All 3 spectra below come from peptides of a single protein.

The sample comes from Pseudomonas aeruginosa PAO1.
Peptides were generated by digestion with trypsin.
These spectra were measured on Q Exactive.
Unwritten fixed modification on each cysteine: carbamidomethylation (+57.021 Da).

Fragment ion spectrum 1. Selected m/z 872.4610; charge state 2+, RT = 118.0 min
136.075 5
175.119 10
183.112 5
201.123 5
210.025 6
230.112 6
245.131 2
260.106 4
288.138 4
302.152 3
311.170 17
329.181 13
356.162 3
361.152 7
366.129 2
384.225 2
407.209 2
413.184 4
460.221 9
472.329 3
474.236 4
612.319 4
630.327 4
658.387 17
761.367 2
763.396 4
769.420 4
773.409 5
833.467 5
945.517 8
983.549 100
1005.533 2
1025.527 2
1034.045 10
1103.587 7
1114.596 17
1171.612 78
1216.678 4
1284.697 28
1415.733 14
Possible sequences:
  VTQMLGMPLDAAEIVR	0.99
Annotation: y1 175.119, b2-H2O 183.112, b2 201.123, int TQ 230.112, int ML 245.131, int QM 260.106, int MLG 302.152, b3-H2O 311.170, b3 329.181, int TQM 361.152, b4 460.221, int TQML 474.236, b6-H2O 612.319, b6 630.327, y6 658.387, b7 761.367, y14-H2O(2+) 763.396, y7 773.409, y9 983.549, y10 1114.596, y11 1171.612, y12 1284.697, y13 1415.733

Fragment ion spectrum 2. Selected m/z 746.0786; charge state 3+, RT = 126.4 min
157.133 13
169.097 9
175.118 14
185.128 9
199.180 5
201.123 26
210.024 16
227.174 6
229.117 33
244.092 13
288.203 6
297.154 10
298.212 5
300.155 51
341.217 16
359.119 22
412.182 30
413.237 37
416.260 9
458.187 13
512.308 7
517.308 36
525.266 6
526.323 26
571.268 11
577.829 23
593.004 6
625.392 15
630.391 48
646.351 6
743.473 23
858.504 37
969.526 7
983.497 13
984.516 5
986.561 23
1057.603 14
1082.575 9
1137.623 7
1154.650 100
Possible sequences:
  DLALLVDQDVPAQDILTQIR	0.99
Annotation: int LA-CO 157.133, int PA 169.097, y1 175.118, int LA 185.128, int LL-CO 199.180, a2 201.123, int LL 227.174, b2 229.117, int DQ 244.092, y2 288.203, int PAQ 297.154, int LAL 298.212, b3 300.155, int DQD 359.119, int PAQD 412.182, b4 413.237, y3 416.260, int VDQD 458.187, y4 517.308, int PAQDI 525.266, b5 526.323, y10(2+) 577.829, b6 625.392, y5 630.391, y6 743.473, y7 858.504, y8-NH3 969.526, b9 983.497, y8 986.561, y9 1057.603, b10 1082.575, y10-NH3 1137.623, y10 1154.650

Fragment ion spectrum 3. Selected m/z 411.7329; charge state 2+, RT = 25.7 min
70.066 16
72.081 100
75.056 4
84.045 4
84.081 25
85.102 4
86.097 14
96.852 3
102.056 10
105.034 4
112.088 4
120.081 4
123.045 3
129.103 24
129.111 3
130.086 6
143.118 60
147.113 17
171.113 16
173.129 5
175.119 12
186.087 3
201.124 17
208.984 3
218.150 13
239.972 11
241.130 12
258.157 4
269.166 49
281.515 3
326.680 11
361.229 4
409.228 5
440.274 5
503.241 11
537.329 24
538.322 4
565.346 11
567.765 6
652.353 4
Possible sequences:
  GIDPHRK	0.95
Annotation: imm P 70.066, imm K-NH3 84.081, imm L/I 86.097, imm R-NH3 112.088, y1-H2O 129.103, y1-NH3 130.086, a2 143.118, y1 147.113, b2 171.113, y4(2+) 269.166, y5(2+) 326.680, y3 440.274, y4 537.329, y5 652.353

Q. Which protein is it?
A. Phenylalanine--tRNA ligase beta subunit (pheT, Q9I0A4).

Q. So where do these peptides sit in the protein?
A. VTQMLGMPLDAAEIVR (412-427), DLALLVDQDVPAQDILTQIR (706-725), GIDPHRK (745-751).

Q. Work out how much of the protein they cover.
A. 5% of the protein: 43 of 792 residues.